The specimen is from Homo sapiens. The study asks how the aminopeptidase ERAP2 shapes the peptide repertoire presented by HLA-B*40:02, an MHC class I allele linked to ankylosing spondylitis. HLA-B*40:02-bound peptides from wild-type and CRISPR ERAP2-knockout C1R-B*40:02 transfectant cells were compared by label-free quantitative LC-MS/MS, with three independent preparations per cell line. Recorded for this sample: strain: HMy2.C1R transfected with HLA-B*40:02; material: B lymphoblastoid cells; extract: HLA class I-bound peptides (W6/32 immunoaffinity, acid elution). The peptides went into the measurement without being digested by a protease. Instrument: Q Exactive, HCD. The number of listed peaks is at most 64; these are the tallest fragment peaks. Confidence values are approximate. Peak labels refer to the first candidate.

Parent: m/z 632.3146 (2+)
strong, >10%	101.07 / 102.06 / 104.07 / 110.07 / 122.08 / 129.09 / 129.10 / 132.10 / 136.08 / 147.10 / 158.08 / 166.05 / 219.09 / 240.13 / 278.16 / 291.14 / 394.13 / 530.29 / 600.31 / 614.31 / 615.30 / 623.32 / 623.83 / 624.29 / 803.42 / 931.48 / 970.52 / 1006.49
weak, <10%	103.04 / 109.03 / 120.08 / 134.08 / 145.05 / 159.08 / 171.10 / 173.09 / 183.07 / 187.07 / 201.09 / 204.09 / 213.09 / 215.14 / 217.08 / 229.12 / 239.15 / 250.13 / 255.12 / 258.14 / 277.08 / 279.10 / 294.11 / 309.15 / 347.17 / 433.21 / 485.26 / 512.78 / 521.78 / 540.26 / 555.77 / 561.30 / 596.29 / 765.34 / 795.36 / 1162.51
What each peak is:
101.07,Q immonium
102.06,E immonium
166.05,y1
240.13,b2-18
258.14,b2
277.08,y2-17
294.11,y2
600.31,prec-64^2+
614.31,b5
765.34,y6
970.52,b8
1006.49,y8
First choice: KEIQDKLDQM[Oxidation]
Match confidence: very high, 99%
Mods: oxidation on M10; Mass error: -2.4 ppm; Bonds covered: 5 of 9; Organism: Homo sapiens; Measured neutral mass: 1262.615 Da; Residues the ladder does not order: K1-E2, I3-Q4, K6-D8